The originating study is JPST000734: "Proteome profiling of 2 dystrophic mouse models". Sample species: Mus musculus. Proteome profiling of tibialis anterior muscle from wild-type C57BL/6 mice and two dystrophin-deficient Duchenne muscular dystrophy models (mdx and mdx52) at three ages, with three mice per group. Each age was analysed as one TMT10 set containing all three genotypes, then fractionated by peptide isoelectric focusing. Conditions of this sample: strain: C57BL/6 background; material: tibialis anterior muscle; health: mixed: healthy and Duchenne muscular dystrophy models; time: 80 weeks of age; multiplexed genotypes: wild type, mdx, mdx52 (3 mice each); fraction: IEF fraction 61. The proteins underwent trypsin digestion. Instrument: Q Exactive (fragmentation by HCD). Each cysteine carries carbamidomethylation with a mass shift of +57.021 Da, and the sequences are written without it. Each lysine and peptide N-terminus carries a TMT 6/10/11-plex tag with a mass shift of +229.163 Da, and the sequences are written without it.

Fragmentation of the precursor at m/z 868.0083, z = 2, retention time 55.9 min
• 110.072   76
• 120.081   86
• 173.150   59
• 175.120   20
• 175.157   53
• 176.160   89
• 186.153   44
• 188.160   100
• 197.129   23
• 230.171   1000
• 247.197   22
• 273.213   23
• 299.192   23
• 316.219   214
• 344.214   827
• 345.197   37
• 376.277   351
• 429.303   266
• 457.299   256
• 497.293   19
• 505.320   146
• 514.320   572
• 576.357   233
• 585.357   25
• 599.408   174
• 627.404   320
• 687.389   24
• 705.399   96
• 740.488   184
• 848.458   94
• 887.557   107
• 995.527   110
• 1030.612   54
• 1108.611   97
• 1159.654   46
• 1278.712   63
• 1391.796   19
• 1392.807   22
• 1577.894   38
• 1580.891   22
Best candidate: NIGILFE(me)EAEK, 90%
Explained intensity: 89%; Bonds covered: 10 of 10; Protein match: Laminin subunit beta-1 (Lamb1, P02469); Location: 1245-1255; Protein's organism: Mus musculus; Precursor neutral mass: 1734.002 Da
Assigned peaks:
tag ion 230.171
b1 344.214
b3 514.320
y1 376.277
b4 627.404
a2 429.303
b2 457.299
y3 576.357
a1 316.219
b5 740.488
a4 599.408
y2 505.320
y6 995.527
b6 887.557
y7 1108.611
y4 705.399
y5 848.458
imm(F) 120.081
y9 1278.712
b7 1030.612
b8 1159.654
y4-H2O 687.389
y10+i 1392.807
b3-NH3 497.293
y10 1391.796